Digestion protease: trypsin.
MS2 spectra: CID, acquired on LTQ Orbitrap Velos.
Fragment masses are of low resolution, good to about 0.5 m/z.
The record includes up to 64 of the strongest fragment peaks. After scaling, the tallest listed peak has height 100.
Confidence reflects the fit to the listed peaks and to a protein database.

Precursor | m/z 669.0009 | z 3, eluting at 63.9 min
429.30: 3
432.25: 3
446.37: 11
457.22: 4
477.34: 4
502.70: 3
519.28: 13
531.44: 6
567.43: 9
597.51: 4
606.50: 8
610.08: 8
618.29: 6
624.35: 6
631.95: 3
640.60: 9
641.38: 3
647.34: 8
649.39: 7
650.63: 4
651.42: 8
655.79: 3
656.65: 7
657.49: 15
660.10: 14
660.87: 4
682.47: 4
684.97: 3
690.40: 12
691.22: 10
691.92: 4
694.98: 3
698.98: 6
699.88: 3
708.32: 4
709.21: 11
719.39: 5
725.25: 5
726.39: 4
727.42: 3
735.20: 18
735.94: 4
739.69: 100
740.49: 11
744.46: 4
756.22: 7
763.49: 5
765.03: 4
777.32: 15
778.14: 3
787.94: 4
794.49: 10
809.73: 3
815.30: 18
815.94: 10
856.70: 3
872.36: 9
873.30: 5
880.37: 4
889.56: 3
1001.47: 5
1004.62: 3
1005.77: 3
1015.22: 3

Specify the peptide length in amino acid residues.
Length: 17 residues.

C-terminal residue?
K (lysine).

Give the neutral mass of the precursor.
First m/z − 1.00728, then × 3: 2003.981 Da.

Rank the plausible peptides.
HVLTVEDPIEFTFTDNK
Match confidence: 99%
Could also be: -

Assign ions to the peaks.
477.34 → y4+
624.35 → y5+ +F
872.36 → y7+ +FT
1001.47 → y8+ +E
794.49 → b7+
446.37 → b8++ +P
1004.62 → b9+ +I
567.43 → b10++ +E
815.30 → b14++
873.30 → y7+ M+1

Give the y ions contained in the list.
y4, y5, y7 and y8.